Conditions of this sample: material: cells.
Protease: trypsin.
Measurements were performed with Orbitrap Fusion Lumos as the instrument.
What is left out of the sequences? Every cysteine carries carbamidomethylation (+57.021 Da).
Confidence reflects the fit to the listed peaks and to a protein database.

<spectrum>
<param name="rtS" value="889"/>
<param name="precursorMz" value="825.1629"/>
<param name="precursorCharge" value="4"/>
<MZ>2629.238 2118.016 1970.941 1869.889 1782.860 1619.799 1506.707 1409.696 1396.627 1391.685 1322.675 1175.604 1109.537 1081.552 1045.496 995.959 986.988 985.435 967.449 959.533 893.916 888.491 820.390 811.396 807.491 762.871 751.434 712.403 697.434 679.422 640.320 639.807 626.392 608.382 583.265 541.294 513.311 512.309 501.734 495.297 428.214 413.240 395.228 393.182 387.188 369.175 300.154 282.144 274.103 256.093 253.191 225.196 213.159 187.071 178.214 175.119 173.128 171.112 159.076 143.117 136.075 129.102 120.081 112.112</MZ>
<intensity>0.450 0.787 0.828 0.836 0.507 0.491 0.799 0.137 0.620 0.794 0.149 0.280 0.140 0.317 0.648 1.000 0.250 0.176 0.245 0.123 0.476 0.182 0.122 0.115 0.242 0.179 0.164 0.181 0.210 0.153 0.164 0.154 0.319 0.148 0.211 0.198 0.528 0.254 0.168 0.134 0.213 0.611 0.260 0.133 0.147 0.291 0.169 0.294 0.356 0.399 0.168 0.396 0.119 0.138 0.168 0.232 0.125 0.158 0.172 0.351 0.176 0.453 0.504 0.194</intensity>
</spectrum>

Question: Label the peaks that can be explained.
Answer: y1 175.119 | y8^2 501.734 | y9^2 583.265 | y10^2 639.807 | y11 1391.685 | y12 1506.707 | y13 1619.799 | y14 1782.860 | y15 1869.889 | y16 1970.941 | y17 2118.016 | y22 2629.238 | b2 171.112 | b4 428.214 | b5 541.294 | b10 1081.552 | y8-17 985.435 | b3-17 282.144 | a2 143.117 | int GE-28 159.076 | int GE 187.071 | imm. F 120.081 | imm. Y 136.075

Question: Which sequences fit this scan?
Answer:
#1 AVQEIKPGEEVFTSYIDLLYPTEDRNDR - very strong

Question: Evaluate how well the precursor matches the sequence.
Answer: Expected m/z 825.1623; deviation +0.7 ppm.